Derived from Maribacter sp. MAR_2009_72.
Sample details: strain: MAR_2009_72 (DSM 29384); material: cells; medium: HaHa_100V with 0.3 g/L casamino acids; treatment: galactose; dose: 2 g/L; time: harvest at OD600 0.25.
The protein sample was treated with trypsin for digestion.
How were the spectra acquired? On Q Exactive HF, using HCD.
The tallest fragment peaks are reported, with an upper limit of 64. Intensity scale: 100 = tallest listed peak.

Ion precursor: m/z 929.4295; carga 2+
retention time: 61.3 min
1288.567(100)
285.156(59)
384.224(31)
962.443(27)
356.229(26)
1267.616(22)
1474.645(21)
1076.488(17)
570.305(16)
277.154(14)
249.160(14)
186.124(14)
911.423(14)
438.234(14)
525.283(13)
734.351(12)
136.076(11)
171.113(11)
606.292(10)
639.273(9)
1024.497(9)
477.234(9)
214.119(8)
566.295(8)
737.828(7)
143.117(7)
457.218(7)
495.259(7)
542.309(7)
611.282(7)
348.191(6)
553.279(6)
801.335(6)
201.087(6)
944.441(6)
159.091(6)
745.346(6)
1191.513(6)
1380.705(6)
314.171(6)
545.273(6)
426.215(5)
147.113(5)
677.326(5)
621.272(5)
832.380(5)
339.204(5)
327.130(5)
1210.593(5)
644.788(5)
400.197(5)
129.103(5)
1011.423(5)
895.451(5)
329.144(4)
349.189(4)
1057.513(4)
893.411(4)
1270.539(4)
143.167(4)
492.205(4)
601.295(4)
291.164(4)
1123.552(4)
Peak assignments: 147.11 [y1 +K]; 349.19 [y3 +AM]; 606.29 [y6 +GAE]; 677.33 [y7 +A]; 734.35 [y8 +G]; 962.44 [y10 +PM]; 1076.49 [y11 +N]; 1191.51 [y12 +D]; 1288.57 [y13 +P]; 644.79 [y13++]; 1474.65 [y14 +W]; 737.83 [y14++]; 171.11 [b2 +GI]; 285.16 [b3 +N]; 384.22 [b4 +V]; 570.31 [b5 +W]; 129.10 [y1-H2O]; 944.44 [y10-H2O]; 553.28 [b5-NH3]; 143.12 [a2]; 356.23 [a4]; 542.31 [a5]; 186.12 [internal-NV-CO]; 201.09 [internal-AE]; 214.12 [internal-NV]; 327.13 [internal-PDN]; 329.14 [internal-AGAE]; 400.20 [internal-NVW]; 159.09 [W immonium]
Candidate peptides:
1. GINVWPDNPMGAGAEAMK - 90%
PTMs: none
Chemical formula: C80H124N22O25S2
Precursor mass error: -5.6 ppm
Share of listed intensity explained: 63%
Precursor neutral mass: 1856.844 Da
Probable second peptide in the scan: YLAEIGSVEETVAGQYK (2+, m/z 928.97): 277.15 [b2]; 348.19 [b3]; 438.23 [y3]; 477.23 [b4]; 495.26 [y4]; 566.30 [y5]; 895.45 [y8]; 1024.50 [y9]; 1210.59 [y11]; 1267.62 [y12]; 1380.71 [y13]